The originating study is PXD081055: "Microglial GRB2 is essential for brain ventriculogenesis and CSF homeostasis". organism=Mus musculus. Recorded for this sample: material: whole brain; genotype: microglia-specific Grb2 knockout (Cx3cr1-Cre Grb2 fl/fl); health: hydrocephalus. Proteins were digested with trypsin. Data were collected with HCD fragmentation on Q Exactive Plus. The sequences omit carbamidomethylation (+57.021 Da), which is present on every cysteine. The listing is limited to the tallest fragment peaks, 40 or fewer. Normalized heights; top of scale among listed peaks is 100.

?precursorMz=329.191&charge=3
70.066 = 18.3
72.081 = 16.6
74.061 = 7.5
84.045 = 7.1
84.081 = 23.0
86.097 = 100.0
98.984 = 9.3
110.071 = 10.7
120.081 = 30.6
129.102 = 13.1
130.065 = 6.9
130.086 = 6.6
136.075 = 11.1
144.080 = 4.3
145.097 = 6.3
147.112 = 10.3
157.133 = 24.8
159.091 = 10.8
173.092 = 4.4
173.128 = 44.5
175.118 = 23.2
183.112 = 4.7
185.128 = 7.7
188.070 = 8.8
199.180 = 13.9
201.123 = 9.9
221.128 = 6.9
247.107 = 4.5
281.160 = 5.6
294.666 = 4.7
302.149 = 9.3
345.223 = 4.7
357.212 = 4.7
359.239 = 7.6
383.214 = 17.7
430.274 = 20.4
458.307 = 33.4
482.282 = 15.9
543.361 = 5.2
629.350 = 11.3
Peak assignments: {"y1": 175.118, "y3": 383.214, "y4": 482.282, "y5": 629.350, "b2": 185.128, "b4": 357.212, "a2": 157.133, "internal AT-CO": 145.097, "internal AT": 173.092, "Imm-V": 72.081, "Imm-T": 74.061, "Imm-L/I": 86.097, "Imm-H": 110.071, "Imm-F": 120.081}
Suggested sequence: ALATFVAHR
Confidence: very high, 99%
PTMs: none | Monoisotopic mass: 984.5505 Da | Bonds covered: 5 of 8 | Protein: Acyl-coenzyme A thioesterase 11 (Acot11, Q8VHQ9) | Taxon: Mus musculus | Residues the ladder does not order: A1-L2, A3-T4, A7-H8